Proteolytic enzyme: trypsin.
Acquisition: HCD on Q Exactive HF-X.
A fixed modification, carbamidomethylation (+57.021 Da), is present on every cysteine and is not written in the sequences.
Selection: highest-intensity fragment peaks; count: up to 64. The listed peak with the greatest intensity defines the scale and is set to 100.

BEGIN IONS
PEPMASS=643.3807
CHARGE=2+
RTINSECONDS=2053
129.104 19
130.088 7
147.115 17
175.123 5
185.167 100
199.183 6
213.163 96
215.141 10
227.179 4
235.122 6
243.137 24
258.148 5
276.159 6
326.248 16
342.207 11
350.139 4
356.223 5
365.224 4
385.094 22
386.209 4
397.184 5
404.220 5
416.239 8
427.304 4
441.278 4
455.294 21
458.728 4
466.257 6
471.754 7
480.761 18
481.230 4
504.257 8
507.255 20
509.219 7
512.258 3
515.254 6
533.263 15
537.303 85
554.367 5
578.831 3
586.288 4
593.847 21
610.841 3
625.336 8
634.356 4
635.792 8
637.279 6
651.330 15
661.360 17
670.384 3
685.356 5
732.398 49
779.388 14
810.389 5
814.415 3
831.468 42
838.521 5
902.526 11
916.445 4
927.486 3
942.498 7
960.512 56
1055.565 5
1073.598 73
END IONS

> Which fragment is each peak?
147.115 y1, 276.159 y2, 404.220 y3, 533.263 y4, 661.360 y5, 732.398 y6, 831.468 y7, 416.239 y7++, 960.512 y8, 480.761 y8++, 1073.598 y9, 537.303 y9++, 593.847 y10++, 213.163 b2, 326.248 b3, 455.294 b4, 554.367 b5, 129.104 y1-H2O, 130.088 y1-NH3, 258.148 y2-H2O, 386.209 y3-H2O, 515.254 y4-H2O, 942.498 y8-H2O, 471.754 y8-H2O++, 185.167 a2, 199.183 int. II-CO, 215.141 int. IE-CO, 227.179 int. II, 243.137 int. IE, 342.207 int. IEV, 356.223 int. IIE

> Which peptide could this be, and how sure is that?
VIIEVAKEQEK [99%]

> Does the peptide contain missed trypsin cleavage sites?
1, namely after K7.

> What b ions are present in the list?
b2, b3, b4 and b5.